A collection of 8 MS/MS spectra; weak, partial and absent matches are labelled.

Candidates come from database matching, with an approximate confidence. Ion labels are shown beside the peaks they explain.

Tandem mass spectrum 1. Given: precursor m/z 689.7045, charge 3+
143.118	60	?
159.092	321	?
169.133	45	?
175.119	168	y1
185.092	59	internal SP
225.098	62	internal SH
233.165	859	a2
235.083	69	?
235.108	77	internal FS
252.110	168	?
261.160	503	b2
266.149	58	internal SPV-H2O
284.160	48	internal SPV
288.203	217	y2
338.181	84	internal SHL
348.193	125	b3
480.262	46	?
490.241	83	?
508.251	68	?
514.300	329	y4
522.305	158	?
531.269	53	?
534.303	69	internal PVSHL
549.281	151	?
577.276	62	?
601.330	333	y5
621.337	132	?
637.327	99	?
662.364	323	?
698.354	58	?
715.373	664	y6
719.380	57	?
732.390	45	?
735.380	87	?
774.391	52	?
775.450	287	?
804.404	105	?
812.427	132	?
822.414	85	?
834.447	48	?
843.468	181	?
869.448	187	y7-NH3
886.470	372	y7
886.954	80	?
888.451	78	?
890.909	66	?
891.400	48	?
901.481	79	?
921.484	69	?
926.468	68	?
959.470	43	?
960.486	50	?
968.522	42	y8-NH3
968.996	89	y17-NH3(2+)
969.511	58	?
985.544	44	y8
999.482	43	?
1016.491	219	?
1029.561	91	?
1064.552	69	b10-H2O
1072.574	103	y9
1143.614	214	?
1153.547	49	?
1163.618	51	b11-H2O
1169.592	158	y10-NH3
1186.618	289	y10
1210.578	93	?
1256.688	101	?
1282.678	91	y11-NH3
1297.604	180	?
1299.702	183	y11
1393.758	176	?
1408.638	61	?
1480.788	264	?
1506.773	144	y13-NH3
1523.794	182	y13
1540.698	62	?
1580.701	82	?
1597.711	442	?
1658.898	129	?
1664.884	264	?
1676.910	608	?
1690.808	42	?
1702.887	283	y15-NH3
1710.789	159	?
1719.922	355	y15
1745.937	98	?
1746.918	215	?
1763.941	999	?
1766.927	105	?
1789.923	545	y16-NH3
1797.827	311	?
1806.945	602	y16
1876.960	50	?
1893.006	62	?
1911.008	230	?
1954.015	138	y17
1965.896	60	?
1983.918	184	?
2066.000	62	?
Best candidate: IFSPVSHLNSVK[+43.0058]NSPELR
P(correct): 90%
Other candidates: none found

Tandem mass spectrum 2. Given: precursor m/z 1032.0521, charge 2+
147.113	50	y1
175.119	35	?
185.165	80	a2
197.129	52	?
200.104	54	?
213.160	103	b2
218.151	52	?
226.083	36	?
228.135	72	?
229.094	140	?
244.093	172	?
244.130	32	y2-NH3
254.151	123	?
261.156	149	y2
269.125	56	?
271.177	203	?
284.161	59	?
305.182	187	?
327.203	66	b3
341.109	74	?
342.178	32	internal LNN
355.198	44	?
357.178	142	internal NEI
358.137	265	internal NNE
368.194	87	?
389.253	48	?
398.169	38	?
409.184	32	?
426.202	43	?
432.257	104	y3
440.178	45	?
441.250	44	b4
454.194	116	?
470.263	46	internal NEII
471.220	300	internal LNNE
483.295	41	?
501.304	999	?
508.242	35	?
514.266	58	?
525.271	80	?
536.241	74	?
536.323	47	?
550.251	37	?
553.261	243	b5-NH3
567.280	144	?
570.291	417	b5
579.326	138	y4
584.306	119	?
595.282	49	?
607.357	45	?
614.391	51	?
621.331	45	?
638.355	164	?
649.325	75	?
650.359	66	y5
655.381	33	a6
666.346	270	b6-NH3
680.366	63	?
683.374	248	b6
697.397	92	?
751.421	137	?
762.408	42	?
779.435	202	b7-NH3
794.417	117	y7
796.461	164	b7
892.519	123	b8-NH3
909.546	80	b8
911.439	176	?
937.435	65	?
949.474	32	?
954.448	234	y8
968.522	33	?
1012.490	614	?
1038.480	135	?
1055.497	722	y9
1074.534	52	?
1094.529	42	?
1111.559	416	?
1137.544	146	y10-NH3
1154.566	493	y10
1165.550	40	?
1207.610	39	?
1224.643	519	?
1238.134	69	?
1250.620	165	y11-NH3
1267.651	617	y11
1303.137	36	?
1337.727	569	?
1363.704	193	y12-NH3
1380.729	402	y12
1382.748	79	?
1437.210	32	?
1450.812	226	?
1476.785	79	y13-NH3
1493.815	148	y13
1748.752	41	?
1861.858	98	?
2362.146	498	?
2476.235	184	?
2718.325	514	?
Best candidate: VLNNEIILVTC[+57.0215]GSAFK[+43.0058]NK
P(correct): 85%
Other candidates: none of these [15%]

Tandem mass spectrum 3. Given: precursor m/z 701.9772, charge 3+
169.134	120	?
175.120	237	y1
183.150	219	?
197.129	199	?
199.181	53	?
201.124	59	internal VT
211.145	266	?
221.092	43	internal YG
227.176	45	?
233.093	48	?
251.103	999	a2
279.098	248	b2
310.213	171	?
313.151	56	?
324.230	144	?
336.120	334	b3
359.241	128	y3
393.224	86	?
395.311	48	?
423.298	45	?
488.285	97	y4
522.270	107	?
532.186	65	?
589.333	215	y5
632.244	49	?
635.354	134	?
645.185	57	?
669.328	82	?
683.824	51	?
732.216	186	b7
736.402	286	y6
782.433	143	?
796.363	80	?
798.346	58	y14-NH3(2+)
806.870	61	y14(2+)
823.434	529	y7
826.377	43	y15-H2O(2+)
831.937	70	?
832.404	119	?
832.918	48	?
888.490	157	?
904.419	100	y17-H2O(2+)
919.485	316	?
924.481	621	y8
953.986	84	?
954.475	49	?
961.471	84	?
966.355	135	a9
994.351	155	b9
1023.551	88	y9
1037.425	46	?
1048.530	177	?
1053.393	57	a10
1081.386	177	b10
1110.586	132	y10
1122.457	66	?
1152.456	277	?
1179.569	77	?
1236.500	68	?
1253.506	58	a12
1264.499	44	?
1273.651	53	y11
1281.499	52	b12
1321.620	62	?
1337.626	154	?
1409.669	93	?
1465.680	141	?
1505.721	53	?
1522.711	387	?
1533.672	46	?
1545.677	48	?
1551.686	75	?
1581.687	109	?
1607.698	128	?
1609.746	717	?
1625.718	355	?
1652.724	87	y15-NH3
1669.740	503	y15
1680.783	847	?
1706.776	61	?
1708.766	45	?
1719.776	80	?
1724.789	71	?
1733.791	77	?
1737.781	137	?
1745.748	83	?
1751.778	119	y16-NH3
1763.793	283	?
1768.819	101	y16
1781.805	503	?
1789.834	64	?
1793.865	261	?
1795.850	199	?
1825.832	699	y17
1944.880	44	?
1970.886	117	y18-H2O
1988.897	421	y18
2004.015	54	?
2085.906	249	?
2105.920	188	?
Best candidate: DYGVGSDVYSVTSFTELAR + a calcium ion in place of two protons (+37.947 Da) (site open)
P(correct): 90%
Other candidates: none found

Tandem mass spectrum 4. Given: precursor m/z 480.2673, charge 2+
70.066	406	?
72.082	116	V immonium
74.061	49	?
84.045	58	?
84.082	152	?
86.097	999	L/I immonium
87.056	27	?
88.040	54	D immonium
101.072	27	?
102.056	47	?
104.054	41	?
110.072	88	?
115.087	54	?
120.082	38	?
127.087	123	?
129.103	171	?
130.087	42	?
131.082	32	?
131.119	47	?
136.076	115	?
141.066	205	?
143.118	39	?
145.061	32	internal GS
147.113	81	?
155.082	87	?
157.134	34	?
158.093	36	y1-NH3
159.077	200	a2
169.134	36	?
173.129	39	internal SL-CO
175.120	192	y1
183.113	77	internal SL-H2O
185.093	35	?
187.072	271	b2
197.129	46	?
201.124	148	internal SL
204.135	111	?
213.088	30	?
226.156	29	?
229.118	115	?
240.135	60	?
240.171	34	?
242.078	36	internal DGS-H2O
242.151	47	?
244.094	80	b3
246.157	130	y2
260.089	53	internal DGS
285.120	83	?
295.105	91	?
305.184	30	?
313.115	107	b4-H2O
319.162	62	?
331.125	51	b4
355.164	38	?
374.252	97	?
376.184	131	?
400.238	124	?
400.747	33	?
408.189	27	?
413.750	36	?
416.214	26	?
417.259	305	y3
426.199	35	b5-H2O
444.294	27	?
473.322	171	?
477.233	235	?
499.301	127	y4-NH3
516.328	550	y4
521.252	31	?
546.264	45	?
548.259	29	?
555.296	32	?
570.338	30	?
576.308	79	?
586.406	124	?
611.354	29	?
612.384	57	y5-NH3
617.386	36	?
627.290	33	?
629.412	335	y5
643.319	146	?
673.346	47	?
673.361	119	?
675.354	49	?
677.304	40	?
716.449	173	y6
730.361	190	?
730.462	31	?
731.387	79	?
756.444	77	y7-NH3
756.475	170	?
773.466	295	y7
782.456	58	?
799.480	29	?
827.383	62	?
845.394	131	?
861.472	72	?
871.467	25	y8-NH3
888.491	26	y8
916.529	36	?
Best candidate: ADGSLVK[+43.0058]AR
P(correct): 90%
Other candidates: none found

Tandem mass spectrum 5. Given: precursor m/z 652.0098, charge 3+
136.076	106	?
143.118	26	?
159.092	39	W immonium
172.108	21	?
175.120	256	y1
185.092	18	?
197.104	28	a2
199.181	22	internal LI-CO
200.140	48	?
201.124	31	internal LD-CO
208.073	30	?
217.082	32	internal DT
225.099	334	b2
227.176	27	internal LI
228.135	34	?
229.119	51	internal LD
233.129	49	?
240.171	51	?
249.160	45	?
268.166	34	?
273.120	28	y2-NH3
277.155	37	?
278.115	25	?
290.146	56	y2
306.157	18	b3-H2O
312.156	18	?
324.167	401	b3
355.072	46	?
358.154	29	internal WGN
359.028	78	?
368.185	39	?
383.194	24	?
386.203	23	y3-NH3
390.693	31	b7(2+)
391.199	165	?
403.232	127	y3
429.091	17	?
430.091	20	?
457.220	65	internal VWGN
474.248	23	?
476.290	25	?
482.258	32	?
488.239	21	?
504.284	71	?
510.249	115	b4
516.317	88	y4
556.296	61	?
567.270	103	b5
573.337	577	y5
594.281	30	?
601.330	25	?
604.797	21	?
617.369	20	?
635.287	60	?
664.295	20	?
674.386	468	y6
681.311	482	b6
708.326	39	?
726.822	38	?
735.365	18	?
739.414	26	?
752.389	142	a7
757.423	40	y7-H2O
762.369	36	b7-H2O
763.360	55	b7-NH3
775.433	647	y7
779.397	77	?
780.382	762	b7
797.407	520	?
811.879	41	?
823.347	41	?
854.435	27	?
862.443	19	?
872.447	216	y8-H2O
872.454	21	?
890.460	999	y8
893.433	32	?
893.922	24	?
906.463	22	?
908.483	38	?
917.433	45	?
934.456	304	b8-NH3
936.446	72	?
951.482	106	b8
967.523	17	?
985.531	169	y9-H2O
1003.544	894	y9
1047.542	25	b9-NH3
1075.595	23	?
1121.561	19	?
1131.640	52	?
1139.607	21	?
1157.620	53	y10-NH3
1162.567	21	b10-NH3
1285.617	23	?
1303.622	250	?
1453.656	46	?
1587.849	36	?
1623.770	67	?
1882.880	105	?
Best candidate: SHVWGNVK[+43.0058]LDTTGLIDR
P(correct): 90%
Other candidates: none found

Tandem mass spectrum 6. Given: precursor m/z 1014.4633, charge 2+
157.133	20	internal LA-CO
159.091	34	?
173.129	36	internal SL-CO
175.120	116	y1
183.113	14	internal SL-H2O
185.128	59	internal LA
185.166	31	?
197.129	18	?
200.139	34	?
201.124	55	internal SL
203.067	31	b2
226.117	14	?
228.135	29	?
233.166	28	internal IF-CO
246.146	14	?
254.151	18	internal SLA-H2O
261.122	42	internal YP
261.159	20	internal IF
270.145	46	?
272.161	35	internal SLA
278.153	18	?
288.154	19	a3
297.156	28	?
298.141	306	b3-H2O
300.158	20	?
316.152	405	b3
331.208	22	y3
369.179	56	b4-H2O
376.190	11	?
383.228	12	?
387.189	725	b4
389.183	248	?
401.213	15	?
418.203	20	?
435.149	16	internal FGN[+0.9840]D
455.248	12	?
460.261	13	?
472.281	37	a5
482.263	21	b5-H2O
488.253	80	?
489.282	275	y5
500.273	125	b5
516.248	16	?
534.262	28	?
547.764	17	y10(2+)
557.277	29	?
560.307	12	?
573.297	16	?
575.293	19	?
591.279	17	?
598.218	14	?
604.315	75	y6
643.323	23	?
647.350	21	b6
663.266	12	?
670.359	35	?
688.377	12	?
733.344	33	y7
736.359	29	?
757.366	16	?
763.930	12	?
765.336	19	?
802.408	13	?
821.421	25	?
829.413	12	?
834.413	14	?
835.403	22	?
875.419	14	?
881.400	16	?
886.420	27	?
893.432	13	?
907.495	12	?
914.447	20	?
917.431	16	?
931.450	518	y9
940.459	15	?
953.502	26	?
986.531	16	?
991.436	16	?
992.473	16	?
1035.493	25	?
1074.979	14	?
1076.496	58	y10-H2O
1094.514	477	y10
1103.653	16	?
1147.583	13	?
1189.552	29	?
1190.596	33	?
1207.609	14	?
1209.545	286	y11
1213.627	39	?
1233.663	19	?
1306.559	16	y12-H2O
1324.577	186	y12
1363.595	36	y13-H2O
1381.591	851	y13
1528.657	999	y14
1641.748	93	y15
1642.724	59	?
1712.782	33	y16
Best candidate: DSLAIFGN[+0.9840]DYPTEDGTGVR
P(correct): 99%
Other candidates: none found

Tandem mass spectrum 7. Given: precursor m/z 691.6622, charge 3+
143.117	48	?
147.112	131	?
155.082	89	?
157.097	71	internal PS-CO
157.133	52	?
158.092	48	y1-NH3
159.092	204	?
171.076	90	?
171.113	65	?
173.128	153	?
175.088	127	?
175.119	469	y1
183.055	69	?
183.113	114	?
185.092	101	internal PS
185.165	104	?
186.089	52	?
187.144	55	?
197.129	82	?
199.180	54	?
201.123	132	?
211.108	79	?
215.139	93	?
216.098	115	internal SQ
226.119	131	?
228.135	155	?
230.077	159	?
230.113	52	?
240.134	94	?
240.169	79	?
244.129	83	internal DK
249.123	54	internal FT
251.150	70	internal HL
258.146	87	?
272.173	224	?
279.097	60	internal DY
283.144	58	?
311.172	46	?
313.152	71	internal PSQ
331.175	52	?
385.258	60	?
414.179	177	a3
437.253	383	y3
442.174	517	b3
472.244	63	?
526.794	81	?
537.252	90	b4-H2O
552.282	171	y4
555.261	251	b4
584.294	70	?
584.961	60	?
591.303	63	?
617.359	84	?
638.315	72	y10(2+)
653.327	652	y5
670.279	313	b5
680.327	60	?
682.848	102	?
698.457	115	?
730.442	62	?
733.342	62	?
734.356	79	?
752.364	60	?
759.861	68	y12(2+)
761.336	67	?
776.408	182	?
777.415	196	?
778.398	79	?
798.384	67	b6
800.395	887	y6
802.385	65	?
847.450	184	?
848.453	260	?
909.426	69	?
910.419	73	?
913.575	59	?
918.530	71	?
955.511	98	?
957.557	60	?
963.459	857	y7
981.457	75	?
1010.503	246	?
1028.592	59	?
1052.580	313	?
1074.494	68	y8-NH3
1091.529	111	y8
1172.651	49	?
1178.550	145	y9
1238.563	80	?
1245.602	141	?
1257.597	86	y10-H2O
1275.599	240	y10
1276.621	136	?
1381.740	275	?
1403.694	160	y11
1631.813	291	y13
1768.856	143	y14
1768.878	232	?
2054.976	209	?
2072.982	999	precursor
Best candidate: [+27.9949]-EFHLDKPSQYFTDYVR
P(correct): 90%
Other candidates: none found

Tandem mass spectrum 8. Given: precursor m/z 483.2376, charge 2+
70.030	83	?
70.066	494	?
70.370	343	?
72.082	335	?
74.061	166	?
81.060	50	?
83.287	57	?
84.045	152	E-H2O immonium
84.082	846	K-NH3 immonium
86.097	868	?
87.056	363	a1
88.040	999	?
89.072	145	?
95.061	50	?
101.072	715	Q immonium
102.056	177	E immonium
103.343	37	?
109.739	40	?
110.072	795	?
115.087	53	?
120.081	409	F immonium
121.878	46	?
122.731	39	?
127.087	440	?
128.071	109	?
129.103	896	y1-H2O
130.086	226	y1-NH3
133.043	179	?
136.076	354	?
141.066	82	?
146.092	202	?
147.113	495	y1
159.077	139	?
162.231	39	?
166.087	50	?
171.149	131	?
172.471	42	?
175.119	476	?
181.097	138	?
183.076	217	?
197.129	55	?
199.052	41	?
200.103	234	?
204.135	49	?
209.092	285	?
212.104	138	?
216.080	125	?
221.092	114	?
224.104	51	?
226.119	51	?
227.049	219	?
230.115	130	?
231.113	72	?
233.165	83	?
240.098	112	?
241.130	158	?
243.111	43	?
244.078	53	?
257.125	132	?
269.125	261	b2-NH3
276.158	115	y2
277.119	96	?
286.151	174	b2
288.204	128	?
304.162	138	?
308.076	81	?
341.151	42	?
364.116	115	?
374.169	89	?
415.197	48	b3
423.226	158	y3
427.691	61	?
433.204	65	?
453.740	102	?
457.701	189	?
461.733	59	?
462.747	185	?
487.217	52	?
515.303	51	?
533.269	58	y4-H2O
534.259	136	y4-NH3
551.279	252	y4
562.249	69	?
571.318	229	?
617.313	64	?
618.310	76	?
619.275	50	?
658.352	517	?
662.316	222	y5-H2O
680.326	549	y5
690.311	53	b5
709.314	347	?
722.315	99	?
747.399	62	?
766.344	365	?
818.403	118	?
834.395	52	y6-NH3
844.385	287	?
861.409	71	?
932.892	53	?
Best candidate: NK[+43.0058]EQFEK
P(correct): 80%
Other candidates: [+43.0058]-NKEQFEK [5%]

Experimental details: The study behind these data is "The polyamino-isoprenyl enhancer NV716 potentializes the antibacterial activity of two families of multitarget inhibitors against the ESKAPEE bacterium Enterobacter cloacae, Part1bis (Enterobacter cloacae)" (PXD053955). Sample: Enterobacter cloacae. The protease used was trypsin. These spectra were measured on Q Exactive Plus. Peaks come from MaxQuant's processed lists, in which most multiply charged fragments are given as 1+.